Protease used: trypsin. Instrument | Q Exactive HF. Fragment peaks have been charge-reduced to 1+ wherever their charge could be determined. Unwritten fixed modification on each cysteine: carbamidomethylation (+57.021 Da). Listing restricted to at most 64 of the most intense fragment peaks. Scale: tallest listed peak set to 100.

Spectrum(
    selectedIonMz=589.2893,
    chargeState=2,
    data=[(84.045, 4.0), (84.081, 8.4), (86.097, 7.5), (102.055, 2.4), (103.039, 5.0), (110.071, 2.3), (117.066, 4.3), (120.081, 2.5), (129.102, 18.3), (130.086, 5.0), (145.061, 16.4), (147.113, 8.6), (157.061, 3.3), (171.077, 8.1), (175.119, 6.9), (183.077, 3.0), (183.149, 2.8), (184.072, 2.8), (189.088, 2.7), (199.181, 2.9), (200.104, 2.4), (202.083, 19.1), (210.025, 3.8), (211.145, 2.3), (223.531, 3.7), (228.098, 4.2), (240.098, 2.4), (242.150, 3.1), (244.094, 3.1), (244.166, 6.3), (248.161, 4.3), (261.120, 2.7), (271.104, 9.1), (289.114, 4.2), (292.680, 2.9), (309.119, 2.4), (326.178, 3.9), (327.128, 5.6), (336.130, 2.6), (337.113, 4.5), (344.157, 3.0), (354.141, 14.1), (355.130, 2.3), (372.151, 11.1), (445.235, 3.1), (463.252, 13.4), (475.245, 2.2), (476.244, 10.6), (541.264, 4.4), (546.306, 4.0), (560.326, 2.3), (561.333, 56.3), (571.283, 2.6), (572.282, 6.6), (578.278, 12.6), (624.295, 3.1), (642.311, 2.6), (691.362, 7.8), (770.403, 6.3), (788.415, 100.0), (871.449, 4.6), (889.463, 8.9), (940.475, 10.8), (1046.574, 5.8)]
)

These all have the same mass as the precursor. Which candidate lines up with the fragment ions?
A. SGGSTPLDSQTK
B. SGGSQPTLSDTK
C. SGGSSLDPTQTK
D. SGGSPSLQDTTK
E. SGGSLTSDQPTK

Result: A, SGGSTPLDSQTK. The b and y ions that match come to 11 for A, 7 for B, 7 for C, 7 for D and 7 for E.

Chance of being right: 0.99
Fragment assignments: 147.11 is y1, 248.16 is y2, 463.25 is y4, 578.28 is y5, 691.36 is y6, 788.42 is y7, 889.46 is y8, 445.24 is y8^2+, 145.06 is b2, 202.08 is b3, 289.11 is b4, 129.10 is y1-H2O, 130.09 is y1-NH3, 770.40 is y7-H2O, 871.45 is y8-H2O, 184.07 is b3-H2O, 271.10 is b4-H2O, 372.15 is b5-H2O, 117.07 is a2, 261.12 is a4, 171.08 is ST-H2O internal, 183.15 is PL-CO internal, 189.09 is ST internal, 211.15 is PL internal, 541.26 is PLDSQ internal, 642.31 is PLDSQT internal, 84.05 is imm Q-NH3, 84.08 is imm K-NH3, 86.10 is imm L/I